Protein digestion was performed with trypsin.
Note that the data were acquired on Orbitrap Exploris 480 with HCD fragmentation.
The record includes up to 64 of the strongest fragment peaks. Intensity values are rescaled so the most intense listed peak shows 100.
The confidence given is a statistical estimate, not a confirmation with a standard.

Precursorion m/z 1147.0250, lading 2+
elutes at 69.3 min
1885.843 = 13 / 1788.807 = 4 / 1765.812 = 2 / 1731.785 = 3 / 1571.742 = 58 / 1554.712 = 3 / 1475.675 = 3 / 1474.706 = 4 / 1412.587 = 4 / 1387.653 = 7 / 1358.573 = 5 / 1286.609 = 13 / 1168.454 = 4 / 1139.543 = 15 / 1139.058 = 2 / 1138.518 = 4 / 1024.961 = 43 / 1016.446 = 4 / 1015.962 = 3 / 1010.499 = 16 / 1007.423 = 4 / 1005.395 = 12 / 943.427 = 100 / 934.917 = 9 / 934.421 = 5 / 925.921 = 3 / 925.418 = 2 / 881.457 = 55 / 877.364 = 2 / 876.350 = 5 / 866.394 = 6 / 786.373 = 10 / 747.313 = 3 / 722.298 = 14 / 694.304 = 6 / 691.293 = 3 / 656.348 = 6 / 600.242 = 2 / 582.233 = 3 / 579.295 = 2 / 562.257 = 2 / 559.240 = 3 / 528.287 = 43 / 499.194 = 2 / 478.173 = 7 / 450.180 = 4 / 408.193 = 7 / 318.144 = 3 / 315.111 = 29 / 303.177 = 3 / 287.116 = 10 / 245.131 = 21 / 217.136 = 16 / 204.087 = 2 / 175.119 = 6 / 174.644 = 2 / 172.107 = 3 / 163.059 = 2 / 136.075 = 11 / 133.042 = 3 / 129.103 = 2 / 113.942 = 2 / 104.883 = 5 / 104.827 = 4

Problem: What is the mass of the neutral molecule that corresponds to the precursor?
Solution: 2292.035 Da, obtained as 2 × (m/z − 1.00728).

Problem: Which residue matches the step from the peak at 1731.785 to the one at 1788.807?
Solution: For a gap of 57.022, the match is glycine (G), with residue mass 57.021.

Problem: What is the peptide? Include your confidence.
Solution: MIYPGC[+57.0215]PSTFEEPQQPQQR
How sure: very strong

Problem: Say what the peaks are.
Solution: 133.042: imm(C(cam)); 136.075: imm(Y); 175.119: y1+; 217.136: a2+; 245.131: b2+; 303.177: y2+; 315.111: PGC[+57.0215] internal; 318.144: YPG internal; 408.193: b3+; 478.173: YPGC[+57.0215] internal; 499.194: PGC[+57.0215]PS internal; 528.287: y4+; 600.242: PGC[+57.0215]PST internal; 656.348: y5+; 691.293: PSTFEE internal; 694.304: a6+; 722.298: b6+; 786.373: y13++; 866.394: y14++; 881.457: y7+; 934.421: y16-H2O++; 934.917: y16-NH3++; 943.427: y16++; 1007.423: b9+; 1010.499: y8+; 1015.962: y17-H2O++; 1016.446: y17-NH3++; 1024.961: y17++; 1138.518: parent-NH3++; 1139.543: y9+; 1286.609: y10+; 1387.653: y11+; 1412.587: b12+; 1474.706: y12+; 1554.712: y13-NH3+; 1571.742: y13+; 1731.785: y14+; 1788.807: y15+; 1885.843: y16+

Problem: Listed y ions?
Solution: y1, y2, y4, y5, y7, y8, y9, y10, y11, y12, y13, y14, y15, y16 and y17.